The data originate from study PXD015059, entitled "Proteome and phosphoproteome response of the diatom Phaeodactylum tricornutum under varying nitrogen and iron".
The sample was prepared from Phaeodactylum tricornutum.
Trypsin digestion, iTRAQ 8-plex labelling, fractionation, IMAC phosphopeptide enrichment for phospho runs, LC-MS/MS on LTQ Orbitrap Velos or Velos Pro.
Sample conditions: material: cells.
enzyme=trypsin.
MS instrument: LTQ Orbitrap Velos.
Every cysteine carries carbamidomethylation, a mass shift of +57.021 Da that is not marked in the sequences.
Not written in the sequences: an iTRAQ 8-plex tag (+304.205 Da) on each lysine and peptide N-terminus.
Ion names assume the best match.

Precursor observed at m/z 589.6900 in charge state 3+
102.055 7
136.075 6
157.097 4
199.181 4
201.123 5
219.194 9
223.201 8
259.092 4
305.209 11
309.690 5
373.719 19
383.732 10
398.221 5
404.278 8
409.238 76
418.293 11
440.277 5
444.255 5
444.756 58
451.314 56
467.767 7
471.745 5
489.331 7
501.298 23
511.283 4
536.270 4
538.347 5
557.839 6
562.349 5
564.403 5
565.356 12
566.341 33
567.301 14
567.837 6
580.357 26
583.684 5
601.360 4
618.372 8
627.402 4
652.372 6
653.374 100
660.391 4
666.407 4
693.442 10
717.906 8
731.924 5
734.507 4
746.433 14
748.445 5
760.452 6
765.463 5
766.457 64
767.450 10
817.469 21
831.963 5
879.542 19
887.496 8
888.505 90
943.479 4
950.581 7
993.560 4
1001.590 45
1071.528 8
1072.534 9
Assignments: y1 +K 451.314; y2 +D 566.341; y3 +S 653.374; y4 +L 766.457; y4²⁺ 383.732; y5 +I 879.542; y5²⁺ 440.277; y6 +A 950.581; b2 +AL 489.331; b3 +E 618.372; b4 +Q 746.433; b5 +A 817.469; b6 +A 888.505; b7 +I 1001.590; y4-H2O 748.445; precursor-H2O³⁺ 583.684; int LS 201.123; imm(E) 102.055; intact tag 305.209
Candidate peptides:
- ALEQAAILSDK | very high
PTMs: only the fixed ones | Molecular formula: C64[13C]14H135N19[15N]2O24 | Calculated monoisotopic mass: 1766.0399 Da | Precursor mass error: +4.7 ppm | Protein match: ATP-dependent clp protease ATP-binding subunit (clpC, A0A6B9XNB8) | Position in protein: 380-390 | Observed mass: 1766.048 Da